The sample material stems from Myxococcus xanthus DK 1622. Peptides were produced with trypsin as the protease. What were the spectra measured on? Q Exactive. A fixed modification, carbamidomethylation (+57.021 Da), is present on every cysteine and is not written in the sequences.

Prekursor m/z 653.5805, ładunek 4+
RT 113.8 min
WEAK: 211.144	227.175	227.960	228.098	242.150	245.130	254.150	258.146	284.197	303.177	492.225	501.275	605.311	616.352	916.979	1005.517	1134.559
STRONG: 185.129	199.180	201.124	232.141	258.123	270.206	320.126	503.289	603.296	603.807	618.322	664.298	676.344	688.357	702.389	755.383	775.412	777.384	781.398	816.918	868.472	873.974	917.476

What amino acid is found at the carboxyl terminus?
Arginine, i.e. R.

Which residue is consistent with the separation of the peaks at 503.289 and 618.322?
Gap: 115.033 | Match: aspartate (D) | Residue mass: 115.027

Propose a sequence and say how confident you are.
GTSTFDGLSIAWAVAEHLHDTVGAR (0.99)

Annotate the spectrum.
mz,ion
303.177,y3
503.289,y5
618.322,y6
755.383,y7
868.472,y8
1005.517,y9
1134.559,y10
603.296,y11²⁺
688.357,y13²⁺
781.398,y14²⁺
816.918,y15²⁺
916.979,y17²⁺
228.098,b3-H2O
185.129,int IA
201.124,int LS
242.150,int AVA
258.123,int AW
258.146,int GLS
320.126,int FDG